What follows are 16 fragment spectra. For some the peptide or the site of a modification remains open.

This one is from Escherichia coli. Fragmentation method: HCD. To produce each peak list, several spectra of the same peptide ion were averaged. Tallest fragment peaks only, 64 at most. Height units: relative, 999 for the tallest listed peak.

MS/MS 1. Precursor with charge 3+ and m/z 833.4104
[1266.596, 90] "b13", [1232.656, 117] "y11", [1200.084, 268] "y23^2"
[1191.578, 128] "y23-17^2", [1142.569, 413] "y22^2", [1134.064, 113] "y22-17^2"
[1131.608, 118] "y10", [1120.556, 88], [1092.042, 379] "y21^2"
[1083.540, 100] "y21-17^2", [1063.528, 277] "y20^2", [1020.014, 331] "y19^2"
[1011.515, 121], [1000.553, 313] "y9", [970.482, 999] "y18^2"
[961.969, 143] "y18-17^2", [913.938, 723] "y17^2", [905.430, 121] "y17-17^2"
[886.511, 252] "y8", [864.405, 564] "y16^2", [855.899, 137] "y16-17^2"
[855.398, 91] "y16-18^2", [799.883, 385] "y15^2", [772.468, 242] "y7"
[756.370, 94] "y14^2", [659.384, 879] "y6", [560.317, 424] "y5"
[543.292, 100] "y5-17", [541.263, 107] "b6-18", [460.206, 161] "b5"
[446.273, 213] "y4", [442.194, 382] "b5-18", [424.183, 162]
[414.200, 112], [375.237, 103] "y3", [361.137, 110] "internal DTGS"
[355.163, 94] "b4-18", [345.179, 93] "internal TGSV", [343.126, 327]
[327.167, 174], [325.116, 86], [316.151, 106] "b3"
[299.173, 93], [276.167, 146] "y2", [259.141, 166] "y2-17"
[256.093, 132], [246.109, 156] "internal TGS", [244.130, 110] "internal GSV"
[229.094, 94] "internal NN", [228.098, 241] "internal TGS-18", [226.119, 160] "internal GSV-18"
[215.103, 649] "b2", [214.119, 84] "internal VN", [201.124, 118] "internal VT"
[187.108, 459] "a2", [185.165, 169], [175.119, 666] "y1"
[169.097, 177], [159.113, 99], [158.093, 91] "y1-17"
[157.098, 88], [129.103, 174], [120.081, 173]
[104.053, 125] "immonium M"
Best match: VDTGSVLVESAGETMNNIVNAVTR + a sodium ion in place of a proton (+21.982 Da) (site open) (0.99)
Taxon: Escherichia coli

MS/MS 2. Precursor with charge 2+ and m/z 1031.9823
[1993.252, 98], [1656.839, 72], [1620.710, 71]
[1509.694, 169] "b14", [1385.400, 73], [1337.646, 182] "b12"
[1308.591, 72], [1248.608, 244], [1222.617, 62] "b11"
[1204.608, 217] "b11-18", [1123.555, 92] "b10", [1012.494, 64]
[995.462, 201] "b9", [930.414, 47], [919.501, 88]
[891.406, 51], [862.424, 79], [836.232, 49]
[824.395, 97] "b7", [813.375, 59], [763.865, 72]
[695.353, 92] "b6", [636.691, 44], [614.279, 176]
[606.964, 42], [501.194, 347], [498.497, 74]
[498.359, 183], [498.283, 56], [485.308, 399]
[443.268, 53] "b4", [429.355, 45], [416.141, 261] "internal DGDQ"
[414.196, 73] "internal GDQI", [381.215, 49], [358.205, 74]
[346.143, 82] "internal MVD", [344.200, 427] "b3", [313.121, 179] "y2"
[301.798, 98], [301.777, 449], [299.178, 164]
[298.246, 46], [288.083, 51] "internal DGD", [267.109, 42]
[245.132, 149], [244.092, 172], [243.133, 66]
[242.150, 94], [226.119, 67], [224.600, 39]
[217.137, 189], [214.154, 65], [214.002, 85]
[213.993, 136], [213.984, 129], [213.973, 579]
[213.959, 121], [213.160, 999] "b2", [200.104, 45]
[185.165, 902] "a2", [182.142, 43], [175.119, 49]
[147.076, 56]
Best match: VIMVDHEGNKVDGDQIMY (0.99)
Share of listed intensity explained: 43% | Taxon: Escherichia coli | Residues the ladder does not order: V1-I2, D5-H6, G8-N9, G13-D14, Q15-I16, M17-Y18

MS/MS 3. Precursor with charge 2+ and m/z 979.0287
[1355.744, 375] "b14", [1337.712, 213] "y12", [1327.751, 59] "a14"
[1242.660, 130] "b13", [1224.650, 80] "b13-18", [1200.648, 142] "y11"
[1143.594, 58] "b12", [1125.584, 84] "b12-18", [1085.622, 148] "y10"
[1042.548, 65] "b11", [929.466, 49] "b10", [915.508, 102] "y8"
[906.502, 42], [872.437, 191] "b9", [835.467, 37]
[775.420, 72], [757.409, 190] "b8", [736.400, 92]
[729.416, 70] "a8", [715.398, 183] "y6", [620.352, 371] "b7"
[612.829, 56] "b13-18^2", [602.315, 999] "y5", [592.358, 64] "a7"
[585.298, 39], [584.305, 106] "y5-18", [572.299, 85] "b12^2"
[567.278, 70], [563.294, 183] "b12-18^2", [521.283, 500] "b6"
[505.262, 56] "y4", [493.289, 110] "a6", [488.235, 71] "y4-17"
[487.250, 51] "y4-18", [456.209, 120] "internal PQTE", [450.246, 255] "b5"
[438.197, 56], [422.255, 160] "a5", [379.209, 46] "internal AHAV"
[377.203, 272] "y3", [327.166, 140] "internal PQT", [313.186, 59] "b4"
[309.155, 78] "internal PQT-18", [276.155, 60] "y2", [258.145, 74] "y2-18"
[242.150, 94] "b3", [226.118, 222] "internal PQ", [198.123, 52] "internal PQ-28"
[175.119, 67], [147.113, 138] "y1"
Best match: VAAAHAVHN[Deamidated]GLTVLPQTEK (0.99)
Share of listed intensity explained: 93% | Taxon: Escherichia coli | Residues the ladder does not order: V1-A3

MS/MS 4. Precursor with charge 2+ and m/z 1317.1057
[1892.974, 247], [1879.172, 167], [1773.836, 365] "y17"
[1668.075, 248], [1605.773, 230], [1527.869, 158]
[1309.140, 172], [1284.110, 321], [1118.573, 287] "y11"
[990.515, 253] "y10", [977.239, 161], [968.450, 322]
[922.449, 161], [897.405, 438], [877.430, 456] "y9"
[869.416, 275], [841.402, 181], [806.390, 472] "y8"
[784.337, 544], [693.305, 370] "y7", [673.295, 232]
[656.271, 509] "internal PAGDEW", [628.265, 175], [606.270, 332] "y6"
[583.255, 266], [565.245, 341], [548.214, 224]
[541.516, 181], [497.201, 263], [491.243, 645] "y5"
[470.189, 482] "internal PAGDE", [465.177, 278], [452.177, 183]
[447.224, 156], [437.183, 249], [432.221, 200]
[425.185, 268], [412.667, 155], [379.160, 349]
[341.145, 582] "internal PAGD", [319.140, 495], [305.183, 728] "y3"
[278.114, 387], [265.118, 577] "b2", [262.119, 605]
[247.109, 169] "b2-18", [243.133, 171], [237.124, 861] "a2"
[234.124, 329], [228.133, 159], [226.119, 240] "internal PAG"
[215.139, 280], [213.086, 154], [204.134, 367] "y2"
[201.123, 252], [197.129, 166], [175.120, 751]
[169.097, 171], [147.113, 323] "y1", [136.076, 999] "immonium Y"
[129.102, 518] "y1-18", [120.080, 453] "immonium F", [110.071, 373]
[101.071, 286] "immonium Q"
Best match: TYN[Deamidated]FGLYPAGDEWQLALSDGETGK (0.98)
Share of listed intensity explained: 47% | Taxon: Escherichia coli | Residues the ladder does not order: T1-Y2, N3-Y7, P8-W13, G20-E21

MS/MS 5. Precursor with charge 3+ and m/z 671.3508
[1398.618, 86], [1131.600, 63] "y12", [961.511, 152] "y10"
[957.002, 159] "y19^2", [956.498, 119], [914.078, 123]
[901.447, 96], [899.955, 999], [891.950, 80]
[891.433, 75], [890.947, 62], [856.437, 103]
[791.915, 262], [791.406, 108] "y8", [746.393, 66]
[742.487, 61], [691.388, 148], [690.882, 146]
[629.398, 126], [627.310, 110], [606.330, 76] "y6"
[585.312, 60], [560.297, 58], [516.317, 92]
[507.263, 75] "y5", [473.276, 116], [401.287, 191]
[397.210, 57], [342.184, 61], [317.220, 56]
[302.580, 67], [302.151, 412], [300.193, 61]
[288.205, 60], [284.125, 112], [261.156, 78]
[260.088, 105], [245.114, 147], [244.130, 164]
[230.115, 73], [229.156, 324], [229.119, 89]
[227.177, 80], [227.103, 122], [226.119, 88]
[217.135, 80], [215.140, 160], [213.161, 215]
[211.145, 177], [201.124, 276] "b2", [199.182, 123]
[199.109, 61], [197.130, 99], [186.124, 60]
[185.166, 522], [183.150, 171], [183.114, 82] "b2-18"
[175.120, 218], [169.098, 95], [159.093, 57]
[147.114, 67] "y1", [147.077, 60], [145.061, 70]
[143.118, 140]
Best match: VTAMLFSMAVGLNAVSMAAK (0.90)
Share of listed intensity explained: 12% | Taxon: Escherichia coli | Residues the ladder does not order: A3-M8, A9-V10, G11-L12, N13-A14, S16-A19

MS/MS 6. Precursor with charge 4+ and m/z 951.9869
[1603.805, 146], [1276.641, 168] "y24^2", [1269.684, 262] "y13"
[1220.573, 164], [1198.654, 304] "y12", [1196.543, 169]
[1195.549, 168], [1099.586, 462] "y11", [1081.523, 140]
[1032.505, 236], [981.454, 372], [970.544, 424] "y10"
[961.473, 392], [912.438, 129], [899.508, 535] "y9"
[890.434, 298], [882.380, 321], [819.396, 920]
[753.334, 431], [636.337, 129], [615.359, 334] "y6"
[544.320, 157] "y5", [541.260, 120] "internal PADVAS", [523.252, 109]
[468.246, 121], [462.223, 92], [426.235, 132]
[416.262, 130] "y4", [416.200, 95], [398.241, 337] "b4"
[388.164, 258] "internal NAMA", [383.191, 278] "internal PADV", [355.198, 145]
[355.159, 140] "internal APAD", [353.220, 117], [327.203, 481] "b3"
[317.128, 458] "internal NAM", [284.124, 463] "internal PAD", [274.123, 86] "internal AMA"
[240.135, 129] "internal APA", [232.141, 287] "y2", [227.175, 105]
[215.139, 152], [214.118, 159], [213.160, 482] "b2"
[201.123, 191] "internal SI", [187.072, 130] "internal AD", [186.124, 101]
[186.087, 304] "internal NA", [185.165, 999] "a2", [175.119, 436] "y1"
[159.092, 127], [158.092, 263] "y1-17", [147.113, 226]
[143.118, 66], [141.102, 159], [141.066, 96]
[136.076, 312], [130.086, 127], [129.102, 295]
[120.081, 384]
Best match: VINAMAPADVASIVVDEDKHTMDIAVEAGNLAQAIGR (0.90)
Share of listed intensity explained: 55% | Taxon: Escherichia coli | Residues the ladder does not order: V1-I2, M5-I13, V14-I24, G29-L31, A34-I35

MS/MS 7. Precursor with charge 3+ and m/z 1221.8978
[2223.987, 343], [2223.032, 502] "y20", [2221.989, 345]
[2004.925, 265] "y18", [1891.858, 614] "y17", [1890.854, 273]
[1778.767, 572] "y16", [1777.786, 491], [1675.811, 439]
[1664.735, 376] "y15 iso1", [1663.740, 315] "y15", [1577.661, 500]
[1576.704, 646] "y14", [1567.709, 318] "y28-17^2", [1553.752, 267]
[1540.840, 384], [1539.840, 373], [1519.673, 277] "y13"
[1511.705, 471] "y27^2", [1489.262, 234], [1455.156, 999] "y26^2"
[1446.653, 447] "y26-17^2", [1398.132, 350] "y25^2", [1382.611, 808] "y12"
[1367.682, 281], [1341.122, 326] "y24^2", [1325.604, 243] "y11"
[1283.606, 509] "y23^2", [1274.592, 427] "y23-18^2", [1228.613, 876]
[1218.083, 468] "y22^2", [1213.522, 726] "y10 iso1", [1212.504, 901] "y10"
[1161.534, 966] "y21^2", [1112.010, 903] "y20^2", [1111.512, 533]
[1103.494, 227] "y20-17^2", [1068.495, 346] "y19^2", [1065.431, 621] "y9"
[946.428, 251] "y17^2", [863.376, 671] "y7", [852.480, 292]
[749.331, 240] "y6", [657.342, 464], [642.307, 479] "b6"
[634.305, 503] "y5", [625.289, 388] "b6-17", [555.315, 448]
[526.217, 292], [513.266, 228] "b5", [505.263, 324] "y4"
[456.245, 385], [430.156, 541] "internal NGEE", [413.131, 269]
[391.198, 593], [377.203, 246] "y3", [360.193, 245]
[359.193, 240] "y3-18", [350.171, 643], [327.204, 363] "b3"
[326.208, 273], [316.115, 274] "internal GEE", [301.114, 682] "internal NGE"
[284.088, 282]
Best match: VLNGEEINNDMLVSMLLN[Deamidated]SGHGIFSDNDEQETK (0.99)
Share of listed intensity explained: 67% | Residues the ladder does not order: V1-N3, G4-E5, S25-D26, E31-K33

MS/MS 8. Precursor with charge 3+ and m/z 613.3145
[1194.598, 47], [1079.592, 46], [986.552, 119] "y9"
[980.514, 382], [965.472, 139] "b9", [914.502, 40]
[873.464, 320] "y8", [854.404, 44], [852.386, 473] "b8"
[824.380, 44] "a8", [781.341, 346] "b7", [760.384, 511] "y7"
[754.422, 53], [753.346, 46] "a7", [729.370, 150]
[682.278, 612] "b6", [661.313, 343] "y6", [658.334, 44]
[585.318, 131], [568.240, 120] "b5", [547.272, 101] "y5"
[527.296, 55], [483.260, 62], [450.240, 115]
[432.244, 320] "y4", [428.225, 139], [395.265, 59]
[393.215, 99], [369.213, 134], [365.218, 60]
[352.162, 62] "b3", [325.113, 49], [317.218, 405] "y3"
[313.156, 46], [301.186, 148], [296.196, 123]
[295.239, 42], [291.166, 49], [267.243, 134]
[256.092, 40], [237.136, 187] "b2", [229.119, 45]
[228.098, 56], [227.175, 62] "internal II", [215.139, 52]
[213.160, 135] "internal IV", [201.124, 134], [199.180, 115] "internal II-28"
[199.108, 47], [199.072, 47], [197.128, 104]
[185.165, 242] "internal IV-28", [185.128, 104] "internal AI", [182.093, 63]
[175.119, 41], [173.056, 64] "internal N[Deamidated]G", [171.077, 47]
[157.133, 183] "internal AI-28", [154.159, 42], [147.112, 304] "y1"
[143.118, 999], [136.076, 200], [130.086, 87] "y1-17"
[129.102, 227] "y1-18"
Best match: VHDTDNVAIIVNDN[Deamidated]GLK (0.99)
Share of listed intensity explained: 58% | Taxon: Escherichia coli | Residues the ladder does not order: V1-H2, T4-D5, G15-L16

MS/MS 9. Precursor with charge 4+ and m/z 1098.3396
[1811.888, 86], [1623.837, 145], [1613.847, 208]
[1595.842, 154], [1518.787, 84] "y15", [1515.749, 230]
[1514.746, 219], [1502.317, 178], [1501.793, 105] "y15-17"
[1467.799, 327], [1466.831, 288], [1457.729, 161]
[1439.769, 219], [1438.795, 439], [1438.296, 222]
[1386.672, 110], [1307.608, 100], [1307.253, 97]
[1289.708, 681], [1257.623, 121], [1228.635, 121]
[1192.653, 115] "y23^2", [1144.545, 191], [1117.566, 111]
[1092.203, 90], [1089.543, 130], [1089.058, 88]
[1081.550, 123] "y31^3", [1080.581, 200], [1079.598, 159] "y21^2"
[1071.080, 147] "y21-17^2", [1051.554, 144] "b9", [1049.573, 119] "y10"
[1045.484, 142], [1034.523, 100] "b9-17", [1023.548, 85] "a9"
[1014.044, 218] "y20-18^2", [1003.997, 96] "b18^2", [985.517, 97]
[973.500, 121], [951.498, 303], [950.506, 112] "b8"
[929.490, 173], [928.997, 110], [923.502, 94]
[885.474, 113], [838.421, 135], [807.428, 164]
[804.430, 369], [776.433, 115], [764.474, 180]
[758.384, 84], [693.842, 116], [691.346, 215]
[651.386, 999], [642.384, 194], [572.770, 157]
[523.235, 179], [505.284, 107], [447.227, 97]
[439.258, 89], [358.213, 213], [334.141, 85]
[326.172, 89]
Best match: VEDVRHTITPQLSTEDNALLLIDLGKGNNALGATALAQVYR (0.60); else none of these (0.40)

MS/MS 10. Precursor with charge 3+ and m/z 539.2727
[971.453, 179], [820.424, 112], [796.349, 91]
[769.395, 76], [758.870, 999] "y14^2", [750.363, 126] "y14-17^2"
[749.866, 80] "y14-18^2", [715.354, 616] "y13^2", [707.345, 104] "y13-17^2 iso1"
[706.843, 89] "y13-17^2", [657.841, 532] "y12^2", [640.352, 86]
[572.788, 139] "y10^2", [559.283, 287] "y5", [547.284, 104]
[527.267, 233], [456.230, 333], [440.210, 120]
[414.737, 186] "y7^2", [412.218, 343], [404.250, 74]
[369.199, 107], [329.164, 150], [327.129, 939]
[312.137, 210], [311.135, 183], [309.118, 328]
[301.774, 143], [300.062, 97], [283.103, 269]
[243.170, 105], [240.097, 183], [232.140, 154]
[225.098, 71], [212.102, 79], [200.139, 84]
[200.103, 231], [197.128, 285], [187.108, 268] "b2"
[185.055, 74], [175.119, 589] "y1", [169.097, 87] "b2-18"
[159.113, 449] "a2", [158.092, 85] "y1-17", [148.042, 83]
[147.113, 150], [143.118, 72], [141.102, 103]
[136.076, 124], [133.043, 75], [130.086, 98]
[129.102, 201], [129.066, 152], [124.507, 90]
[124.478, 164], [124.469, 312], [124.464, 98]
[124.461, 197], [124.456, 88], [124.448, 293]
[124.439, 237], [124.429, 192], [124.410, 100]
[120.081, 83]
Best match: VSN[Deamidated]GLNSDRIPGTER (0.99)
Share of listed intensity explained: 36% | Residues the ladder does not order: G4-L5, N6-D8, R9-I10, P11-E14

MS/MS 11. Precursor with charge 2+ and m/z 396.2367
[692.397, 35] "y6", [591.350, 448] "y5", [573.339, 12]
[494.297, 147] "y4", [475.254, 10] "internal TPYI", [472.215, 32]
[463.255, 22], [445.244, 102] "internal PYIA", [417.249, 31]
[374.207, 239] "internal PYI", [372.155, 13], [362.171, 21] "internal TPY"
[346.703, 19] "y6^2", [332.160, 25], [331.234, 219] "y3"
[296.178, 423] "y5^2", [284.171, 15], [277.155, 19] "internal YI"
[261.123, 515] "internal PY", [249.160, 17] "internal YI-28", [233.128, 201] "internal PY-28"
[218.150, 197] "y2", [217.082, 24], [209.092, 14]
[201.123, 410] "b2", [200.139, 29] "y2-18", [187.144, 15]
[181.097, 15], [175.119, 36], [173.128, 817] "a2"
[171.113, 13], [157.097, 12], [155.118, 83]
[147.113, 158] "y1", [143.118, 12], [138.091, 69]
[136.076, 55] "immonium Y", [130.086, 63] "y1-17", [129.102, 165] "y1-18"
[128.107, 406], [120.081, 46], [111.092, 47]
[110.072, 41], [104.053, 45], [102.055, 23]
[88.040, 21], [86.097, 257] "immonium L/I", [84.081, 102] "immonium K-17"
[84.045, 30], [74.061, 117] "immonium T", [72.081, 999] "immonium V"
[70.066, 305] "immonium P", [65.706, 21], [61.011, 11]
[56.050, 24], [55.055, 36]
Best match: VTPYIAK (0.99)
Share of listed intensity explained: 84% | Taxon: Escherichia coli | Residues the ladder does not order: none

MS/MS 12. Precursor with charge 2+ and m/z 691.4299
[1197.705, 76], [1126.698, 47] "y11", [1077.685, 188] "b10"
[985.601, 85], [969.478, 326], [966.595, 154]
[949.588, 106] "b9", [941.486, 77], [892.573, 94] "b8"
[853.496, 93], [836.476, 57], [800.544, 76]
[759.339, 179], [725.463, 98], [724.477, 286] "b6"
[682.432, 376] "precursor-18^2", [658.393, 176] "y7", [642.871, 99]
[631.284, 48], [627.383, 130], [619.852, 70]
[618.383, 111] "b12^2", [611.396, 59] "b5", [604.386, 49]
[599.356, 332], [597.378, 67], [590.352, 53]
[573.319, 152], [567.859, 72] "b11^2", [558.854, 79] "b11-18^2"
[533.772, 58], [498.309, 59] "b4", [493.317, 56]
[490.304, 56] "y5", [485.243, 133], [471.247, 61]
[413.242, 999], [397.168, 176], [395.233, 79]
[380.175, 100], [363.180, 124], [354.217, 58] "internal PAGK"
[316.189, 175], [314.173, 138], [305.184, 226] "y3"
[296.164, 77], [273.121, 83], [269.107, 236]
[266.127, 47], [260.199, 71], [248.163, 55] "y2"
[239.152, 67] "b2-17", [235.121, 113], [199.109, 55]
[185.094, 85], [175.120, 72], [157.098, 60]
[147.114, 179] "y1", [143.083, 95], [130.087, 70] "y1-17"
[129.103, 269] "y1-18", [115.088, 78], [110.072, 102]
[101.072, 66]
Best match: VRLEILPAGKGTK (0.99)
Share of listed intensity explained: 32% | Taxon: Escherichia coli | Residues the ladder does not order: V1-R2, L3-E4, P7-A8

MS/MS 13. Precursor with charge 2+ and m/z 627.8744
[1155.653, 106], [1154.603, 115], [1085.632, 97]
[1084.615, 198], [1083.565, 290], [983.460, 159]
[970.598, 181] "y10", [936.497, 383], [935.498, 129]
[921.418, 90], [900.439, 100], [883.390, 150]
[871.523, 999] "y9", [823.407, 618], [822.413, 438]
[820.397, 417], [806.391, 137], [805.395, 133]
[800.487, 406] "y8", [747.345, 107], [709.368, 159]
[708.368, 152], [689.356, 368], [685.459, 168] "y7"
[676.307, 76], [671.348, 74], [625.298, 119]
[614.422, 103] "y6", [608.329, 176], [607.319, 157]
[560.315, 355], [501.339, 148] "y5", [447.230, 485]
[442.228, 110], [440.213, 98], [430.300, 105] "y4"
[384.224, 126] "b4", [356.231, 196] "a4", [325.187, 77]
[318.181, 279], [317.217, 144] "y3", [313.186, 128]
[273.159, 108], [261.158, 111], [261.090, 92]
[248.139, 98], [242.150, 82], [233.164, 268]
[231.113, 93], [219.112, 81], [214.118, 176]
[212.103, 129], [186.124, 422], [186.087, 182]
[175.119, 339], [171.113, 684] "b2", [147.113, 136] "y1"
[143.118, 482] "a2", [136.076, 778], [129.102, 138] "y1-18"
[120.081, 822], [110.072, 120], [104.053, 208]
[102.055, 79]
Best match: VANVADAIALAVK (0.99)
Share of listed intensity explained: 27% | Taxon: Escherichia coli | Residues the ladder does not order: V1-A2, A11-V12

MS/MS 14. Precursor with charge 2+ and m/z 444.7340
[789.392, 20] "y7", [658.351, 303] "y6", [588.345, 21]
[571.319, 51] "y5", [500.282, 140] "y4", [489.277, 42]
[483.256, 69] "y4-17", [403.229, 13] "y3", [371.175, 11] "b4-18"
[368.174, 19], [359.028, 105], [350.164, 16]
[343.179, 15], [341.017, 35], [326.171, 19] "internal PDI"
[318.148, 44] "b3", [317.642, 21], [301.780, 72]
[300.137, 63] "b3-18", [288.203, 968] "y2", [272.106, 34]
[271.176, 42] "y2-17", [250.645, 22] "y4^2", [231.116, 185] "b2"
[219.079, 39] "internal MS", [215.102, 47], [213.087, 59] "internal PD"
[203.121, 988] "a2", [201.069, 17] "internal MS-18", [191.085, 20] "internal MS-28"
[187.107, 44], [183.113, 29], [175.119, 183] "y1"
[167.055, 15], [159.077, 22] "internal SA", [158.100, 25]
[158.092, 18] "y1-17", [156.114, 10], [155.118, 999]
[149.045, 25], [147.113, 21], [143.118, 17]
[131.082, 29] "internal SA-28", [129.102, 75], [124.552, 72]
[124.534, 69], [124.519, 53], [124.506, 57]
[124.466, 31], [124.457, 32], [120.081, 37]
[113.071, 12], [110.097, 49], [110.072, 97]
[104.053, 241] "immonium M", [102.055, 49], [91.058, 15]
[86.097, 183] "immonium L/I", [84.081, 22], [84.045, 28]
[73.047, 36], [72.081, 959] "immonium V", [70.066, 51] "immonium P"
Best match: VMSAPDIR (0.99)
Share of listed intensity explained: 67% | Taxon: Escherichia coli | Residues the ladder does not order: none

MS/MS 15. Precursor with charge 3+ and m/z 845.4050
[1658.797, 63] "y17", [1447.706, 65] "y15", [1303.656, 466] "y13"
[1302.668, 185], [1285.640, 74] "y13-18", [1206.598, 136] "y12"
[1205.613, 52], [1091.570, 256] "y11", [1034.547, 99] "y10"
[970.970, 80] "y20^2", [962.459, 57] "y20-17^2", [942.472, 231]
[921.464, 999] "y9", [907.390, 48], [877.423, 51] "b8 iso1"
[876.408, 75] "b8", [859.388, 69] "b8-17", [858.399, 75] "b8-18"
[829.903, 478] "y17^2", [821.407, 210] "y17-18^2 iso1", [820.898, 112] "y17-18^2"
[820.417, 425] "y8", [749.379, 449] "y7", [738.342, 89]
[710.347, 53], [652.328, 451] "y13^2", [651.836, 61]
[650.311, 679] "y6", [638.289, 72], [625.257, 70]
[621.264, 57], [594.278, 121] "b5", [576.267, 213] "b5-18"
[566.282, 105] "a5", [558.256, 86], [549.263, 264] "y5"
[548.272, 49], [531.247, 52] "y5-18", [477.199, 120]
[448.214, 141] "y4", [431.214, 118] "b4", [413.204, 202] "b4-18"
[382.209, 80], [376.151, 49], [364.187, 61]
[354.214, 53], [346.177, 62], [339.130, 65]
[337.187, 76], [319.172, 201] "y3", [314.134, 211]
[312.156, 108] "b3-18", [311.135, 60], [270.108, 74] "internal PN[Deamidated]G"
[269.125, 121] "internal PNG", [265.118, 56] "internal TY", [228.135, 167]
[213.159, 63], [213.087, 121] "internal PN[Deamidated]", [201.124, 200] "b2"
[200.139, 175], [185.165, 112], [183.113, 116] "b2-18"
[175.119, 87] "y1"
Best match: VTETYPANPNGSPN[Deamidated]GITAVTTESGR (0.95)
Share of listed intensity explained: 76% | Taxon: Escherichia coli | Residues the ladder does not order: V1-T2, E3-T4, P6-N8, P9-N10, G11-S12, S23-G24

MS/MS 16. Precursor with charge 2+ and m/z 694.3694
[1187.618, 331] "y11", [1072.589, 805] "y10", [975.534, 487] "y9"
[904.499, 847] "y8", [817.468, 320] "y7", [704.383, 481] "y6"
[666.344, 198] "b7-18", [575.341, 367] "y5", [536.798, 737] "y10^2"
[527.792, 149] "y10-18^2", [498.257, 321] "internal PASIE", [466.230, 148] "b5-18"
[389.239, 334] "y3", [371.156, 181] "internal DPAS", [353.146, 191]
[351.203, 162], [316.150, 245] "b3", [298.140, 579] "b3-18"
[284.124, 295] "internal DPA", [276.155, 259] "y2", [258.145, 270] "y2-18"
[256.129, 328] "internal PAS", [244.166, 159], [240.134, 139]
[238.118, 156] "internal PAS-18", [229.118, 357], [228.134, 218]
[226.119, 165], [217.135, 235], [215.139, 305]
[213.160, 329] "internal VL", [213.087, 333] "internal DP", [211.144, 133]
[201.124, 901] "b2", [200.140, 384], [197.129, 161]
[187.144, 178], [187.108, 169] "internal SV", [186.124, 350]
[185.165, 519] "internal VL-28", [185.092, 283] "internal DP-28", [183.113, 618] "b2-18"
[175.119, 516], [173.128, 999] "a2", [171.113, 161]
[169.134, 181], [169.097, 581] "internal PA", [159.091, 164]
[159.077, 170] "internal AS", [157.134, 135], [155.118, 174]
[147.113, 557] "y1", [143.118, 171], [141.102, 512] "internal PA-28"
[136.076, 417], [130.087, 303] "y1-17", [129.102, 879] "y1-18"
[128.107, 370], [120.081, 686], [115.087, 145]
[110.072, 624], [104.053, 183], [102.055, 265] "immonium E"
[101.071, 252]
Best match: VTDPASIESVLEK (0.99)
Share of listed intensity explained: 68% | Taxon: Escherichia coli | Residues the ladder does not order: V1-T2, S9-V10